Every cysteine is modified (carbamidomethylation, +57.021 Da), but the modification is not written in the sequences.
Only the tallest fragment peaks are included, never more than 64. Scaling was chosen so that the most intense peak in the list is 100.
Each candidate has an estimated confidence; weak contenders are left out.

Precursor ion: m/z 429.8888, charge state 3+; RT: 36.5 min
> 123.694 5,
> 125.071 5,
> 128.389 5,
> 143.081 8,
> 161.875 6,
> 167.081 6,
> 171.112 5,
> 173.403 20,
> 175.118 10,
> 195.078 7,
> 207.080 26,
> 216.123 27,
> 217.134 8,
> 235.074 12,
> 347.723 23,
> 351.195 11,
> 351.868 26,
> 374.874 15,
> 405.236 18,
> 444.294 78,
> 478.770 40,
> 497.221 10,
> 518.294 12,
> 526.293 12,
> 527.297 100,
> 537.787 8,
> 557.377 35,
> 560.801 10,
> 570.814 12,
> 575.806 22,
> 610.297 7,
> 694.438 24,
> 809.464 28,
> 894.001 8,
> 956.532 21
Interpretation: M[+15.9949]SPFDHLGLVR 0.99
PTMs: oxidation on M1 | Monoisotopic mass: 1286.6441 Da | Mass error: +0.3 ppm | Matched intensity: 71% | Cleavages seen: 8 of 10 | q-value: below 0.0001 | Protein match: Gamma-glutamylputrescine oxidoreductase (puuB2, A0A0D8FXG9) | Location: 410-420 | Precursor neutral mass: 1286.645 Da | Order not fixed by the main ion series: G8-V10
Identified fragments:
> 123.694 5 = unknown,
> 125.071 5 = unknown,
> 128.389 5 = unknown,
> 143.081 8 = unknown,
> 161.875 6 = unknown,
> 167.081 6 = unknown,
> 171.112 5 = int(LG),
> 173.403 20 = unknown,
> 175.118 10 = y1,
> 195.078 7 = unknown,
> 207.080 26 = a2,
> 216.123 27 = unknown,
> 217.134 8 = unknown,
> 235.074 12 = b2,
> 347.723 23 = y6^2,
> 351.195 11 = unknown,
> 351.868 26 = y9^3,
> 374.874 15 = unknown,
> 405.236 18 = y7^2,
> 444.294 78 = y4,
> 478.770 40 = y8^2,
> 497.221 10 = unknown,
> 518.294 12 = y9-H2O^2,
> 526.293 12 = unknown,
> 527.297 100 = y9^2,
> 537.787 8 = unknown,
> 557.377 35 = y5,
> 560.801 10 = unknown,
> 570.814 12 = y10^2,
> 575.806 22 = unknown,
> 610.297 7 = int(PFDHL),
> 694.438 24 = y6,
> 809.464 28 = y7,
> 894.001 8 = unknown,
> 956.532 21 = y8

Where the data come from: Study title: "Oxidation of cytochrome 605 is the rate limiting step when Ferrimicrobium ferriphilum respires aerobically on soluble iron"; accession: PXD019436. Sample organism: Ferrimicrobium acidiphilum DSM 19497. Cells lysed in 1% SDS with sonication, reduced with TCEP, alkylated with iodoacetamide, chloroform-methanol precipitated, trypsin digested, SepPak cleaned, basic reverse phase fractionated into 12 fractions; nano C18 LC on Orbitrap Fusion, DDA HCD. Enzyme used for proteolysis: trypsin. Fragmentation was carried out by HCD, with Orbitrap Fusion as the instrument.